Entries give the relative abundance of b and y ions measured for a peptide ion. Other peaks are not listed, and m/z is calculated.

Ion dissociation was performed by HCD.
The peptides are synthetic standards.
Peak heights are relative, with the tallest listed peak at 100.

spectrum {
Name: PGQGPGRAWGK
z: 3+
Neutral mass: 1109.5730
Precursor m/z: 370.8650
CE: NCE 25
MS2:
147.11 [7.4] (y(1))
155.08 [9.8] (b(2))
204.13 [7.7] (y(2))
283.14 [8.2] (b(3))
325.67 [1.3] (b(7)²⁺)
340.16 [2.6] (b(4))
361.19 [1.6] (b(8)²⁺)
386.22 [10.0] (y(7)²⁺)
390.21 [2.7] (y(3))
414.73 [30.5] (y(8)²⁺)
454.23 [1.2] (b(9)²⁺)
461.25 [3.0] (y(4))
478.76 [11.9] (y(9)²⁺)
482.74 [7.5] (b(10)²⁺)
507.27 [100.0] (y(10)²⁺)
674.37 [1.7] (y(6))
771.43 [5.1] (y(7))
828.45 [13.6] (y(8))
}

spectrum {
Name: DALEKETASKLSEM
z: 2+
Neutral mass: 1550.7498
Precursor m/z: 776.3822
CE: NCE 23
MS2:
150.06 [4.1] (y(1))
187.07 [8.8] (b(2))
279.10 [8.8] (y(2))
300.16 [21.5] (b(3))
366.13 [14.4] (y(3))
429.20 [26.0] (b(4))
479.22 [10.8] (y(4))
537.28 [4.5] (b(10)²⁺)
557.29 [4.9] (b(5))
562.29 [18.0] (y(10)²⁺)
593.82 [35.3] (b(11)²⁺)
607.31 [13.0] (y(5))
626.81 [16.5] (y(11)²⁺)
637.34 [31.0] (b(12)²⁺)
683.35 [26.7] (y(12)²⁺)
686.34 [22.2] (b(6))
694.34 [24.4] (y(6))
701.86 [100.0] (b(13)²⁺)
718.87 [43.8] (y(13)²⁺)
765.38 [18.0] (y(7))
787.38 [17.5] (b(7))
858.42 [20.5] (b(8))
866.43 [26.5] (y(8))
945.45 [14.5] (b(9))
995.47 [34.5] (y(9))
1073.55 [17.1] (b(10))
1123.57 [22.3] (y(10))
1186.63 [18.4] (b(11))
1252.61 [8.4] (y(11))
1273.66 [8.9] (b(12))
}

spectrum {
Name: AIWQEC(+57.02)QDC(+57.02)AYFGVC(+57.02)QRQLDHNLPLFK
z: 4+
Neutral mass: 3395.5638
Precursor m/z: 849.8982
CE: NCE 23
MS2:
147.11 [7.5] (y(1))
185.13 [31.6] (b(2))
294.18 [6.9] (y(2))
371.21 [31.5] (b(3))
434.76 [8.7] (y(7)²⁺)
499.27 [19.5] (b(4))
504.32 [12.7] (y(4))
556.96 [1.7] (y(13)³⁺)
608.99 [5.9] (y(15)³⁺)
628.31 [22.6] (b(5))
658.01 [16.9] (y(16)³⁺)
712.37 [14.8] (y(17)³⁺)
736.05 [5.9] (y(18)³⁺)
754.92 [3.9] (y(12)²⁺)
789.39 [17.1] (y(19)³⁺)
827.73 [16.1] (y(20)³⁺)
834.94 [16.5] (y(13)²⁺)
868.50 [10.7] (y(7))
870.42 [21.1] (y(21)³⁺)
884.47 [6.3] (y(14)²⁺)
912.98 [53.3] (y(15)²⁺)
916.40 [3.6] (b(7))
923.76 [80.8] (y(22)³⁺)
966.78 [100.0] (y(23)³⁺)
986.51 [55.7] (y(16)²⁺)
1009.46 [52.2] (y(24)³⁺)
1068.05 [27.0] (y(17)²⁺)
1071.49 [60.0] (y(25)³⁺)
1103.56 [13.2] (y(18)²⁺)
1183.58 [7.5] (y(19)²⁺)
1241.09 [8.9] (y(20)²⁺)
1262.49 [6.6] (b(10))
1305.12 [4.9] (y(21)²⁺)
1385.14 [2.6] (y(22)²⁺)
1449.66 [3.8] (y(23)²⁺)
}

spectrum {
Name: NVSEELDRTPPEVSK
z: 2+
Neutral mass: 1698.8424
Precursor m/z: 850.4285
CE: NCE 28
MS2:
147.11 [28.2] (y(1))
214.12 [63.1] (b(2))
234.14 [100.0] (y(2))
301.15 [7.8] (b(3))
333.21 [47.1] (y(3))
430.19 [3.5] (b(4))
457.26 [3.5] (y(8)²⁺)
522.75 [8.1] (b(9)²⁺)
559.24 [8.5] (b(5))
559.31 [17.5] (y(5))
571.31 [3.5] (y(10)²⁺)
619.80 [2.7] (b(11)²⁺)
635.84 [16.8] (y(11)²⁺)
656.36 [86.7] (y(6))
672.32 [4.1] (b(6))
684.33 [19.8] (b(12)²⁺)
700.36 [10.3] (y(12)²⁺)
733.86 [8.6] (b(13)²⁺)
743.87 [72.3] (y(13)²⁺)
757.41 [16.8] (y(7))
777.38 [3.7] (b(14)²⁺)
787.35 [16.2] (b(7))
793.41 [18.5] (y(14)²⁺)
913.51 [47.7] (y(8))
943.45 [32.6] (b(8))
1028.54 [26.2] (y(9))
1044.50 [86.7] (b(9))
1141.62 [22.7] (y(10))
1270.66 [22.8] (y(11))
1367.64 [76.0] (b(12))
1399.71 [20.6] (y(12))
1466.71 [67.8] (b(13))
1486.74 [70.3] (y(13))
1553.74 [18.7] (b(14))
}

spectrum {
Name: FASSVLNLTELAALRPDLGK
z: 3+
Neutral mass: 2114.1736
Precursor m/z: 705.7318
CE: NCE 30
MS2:
147.11 [6.1] (y(1))
204.13 [8.6] (y(2))
219.11 [57.0] (b(2))
306.14 [13.1] (b(3))
317.22 [20.3] (y(3))
393.18 [5.5] (b(4))
492.25 [7.2] (b(5))
529.30 [15.2] (y(5))
591.85 [4.8] (y(11)²⁺)
642.37 [25.5] (y(12)²⁺)
685.40 [15.1] (y(6))
698.91 [20.7] (y(13)²⁺)
755.93 [67.2] (y(14)²⁺)
798.48 [11.5] (y(7))
812.48 [94.9] (y(15)²⁺)
862.01 [29.0] (y(16)²⁺)
869.52 [19.7] (y(8))
905.53 [26.6] (y(17)²⁺)
940.56 [32.0] (y(9))
949.04 [100.0] (y(18)²⁺)
984.56 [18.1] (y(19)²⁺)
1053.64 [13.4] (y(10))
1182.68 [9.3] (y(11))
1283.73 [17.9] (y(12))
1510.86 [6.3] (y(14))
}

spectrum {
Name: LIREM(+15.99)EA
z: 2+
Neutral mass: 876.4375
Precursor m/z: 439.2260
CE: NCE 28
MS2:
219.10 [5.3] (y(2))
227.18 [15.8] (b(2))
256.66 [3.3] (b(4)²⁺)
330.18 [21.3] (b(5)²⁺)
366.13 [2.3] (y(3))
383.28 [12.5] (b(3))
394.70 [17.0] (b(6)²⁺)
512.32 [17.3] (b(4))
651.28 [100.0] (y(5))
659.35 [58.8] (b(5))
764.36 [49.2] (y(6))
788.40 [29.6] (b(6))
}

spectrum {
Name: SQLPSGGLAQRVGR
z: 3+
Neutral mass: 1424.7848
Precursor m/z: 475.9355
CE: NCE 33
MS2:
175.12 [1.5] (y(1))
216.10 [35.5] (b(2))
232.14 [0.6] (y(2))
308.19 [0.1] (y(5)²⁺)
329.18 [3.6] (b(3))
331.21 [0.7] (y(3))
343.71 [0.2] (y(6)²⁺)
400.25 [0.1] (y(7)²⁺)
428.76 [0.5] (y(8)²⁺)
457.27 [3.2] (y(9)²⁺)
487.31 [0.3] (y(4))
500.79 [9.6] (y(10)²⁺)
549.31 [100.0] (y(11)²⁺)
597.83 [0.7] (b(12)²⁺)
605.85 [27.7] (y(12)²⁺)
615.37 [0.2] (y(5))
669.88 [0.2] (y(13)²⁺)
686.41 [0.4] (y(6))
856.51 [0.1] (y(8))
913.53 [0.4] (y(9))
1000.56 [0.8] (y(10))
}

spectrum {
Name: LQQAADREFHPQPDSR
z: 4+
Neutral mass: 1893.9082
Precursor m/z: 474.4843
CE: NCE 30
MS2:
175.12 [3.6] (y(1))
237.62 [1.1] (y(4)²⁺)
242.15 [11.0] (b(2))
262.15 [26.4] (y(2))
350.17 [21.6] (y(6)²⁺)
370.21 [1.6] (b(3))
423.54 [3.3] (y(10)³⁺)
474.23 [100.0] (y(4))
474.57 [22.3] (b(12)³⁺)
485.56 [2.5] (y(12)³⁺)
492.24 [3.2] (y(8)²⁺)
509.24 [8.8] (y(13)³⁺)
551.93 [48.8] (y(14)³⁺)
594.62 [28.3] (y(15)³⁺)
598.79 [4.3] (b(10)²⁺)
602.29 [1.8] (y(5))
627.31 [1.8] (b(6))
699.34 [7.6] (y(6))
763.36 [2.3] (y(13)²⁺)
827.39 [1.7] (y(14)²⁺)
1059.52 [1.9] (b(9))
}